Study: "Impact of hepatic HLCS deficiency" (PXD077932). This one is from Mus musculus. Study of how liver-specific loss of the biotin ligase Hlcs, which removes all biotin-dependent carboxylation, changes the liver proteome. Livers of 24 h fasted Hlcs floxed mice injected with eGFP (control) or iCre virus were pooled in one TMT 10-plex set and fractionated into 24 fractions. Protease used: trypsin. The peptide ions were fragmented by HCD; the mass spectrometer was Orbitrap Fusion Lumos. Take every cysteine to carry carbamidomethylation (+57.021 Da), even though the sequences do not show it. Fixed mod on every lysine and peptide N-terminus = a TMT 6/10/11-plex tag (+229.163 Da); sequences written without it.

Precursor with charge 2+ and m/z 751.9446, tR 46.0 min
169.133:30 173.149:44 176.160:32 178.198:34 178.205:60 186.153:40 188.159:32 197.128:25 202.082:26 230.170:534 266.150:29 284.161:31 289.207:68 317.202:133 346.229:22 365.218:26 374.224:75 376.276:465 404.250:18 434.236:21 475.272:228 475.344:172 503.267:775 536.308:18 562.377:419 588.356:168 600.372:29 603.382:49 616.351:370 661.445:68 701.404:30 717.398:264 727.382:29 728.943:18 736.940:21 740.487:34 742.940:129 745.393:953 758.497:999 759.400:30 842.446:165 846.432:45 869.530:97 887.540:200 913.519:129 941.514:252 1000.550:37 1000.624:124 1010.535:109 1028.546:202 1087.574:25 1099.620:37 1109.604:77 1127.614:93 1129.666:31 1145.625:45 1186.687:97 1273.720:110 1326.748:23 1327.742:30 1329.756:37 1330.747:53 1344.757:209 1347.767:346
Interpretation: SGEIEPVSVK, near certain, 99%
Matched intensity: 84% | Backbone bonds with an ion: 9 of 9 | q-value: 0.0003
Fragment ions:
  169.133 internal PV-CO
  197.128 internal PV
  230.170 cleaved tag
  266.150 internal PVS-H2O
  284.161 internal PVS
  289.207 a1+
  317.202 b1+
  346.229 a2+
  374.224 b2+
  376.276 y1+
  475.272 a3+
  475.344 y2+
  503.267 b3+
  562.377 y3+
  588.356 a4+
  616.351 b4+
  661.445 y4+
  717.398 a5+
  727.382 b5-H2O+
  740.487 y5-H2O+
  742.940 parent-H2O++
  745.393 b5+
  758.497 y5+
  842.446 b6+
  869.530 y6-H2O+
  887.540 y6+
  913.519 a7+
  941.514 b7+
  1000.550 a8+
  1000.624 y7+
  1010.535 b8-H2O+
  1028.546 b8+
  1099.620 a9+
  1109.604 b9-H2O+
  1127.614 b9+
  1129.666 y8+
  1186.687 y9+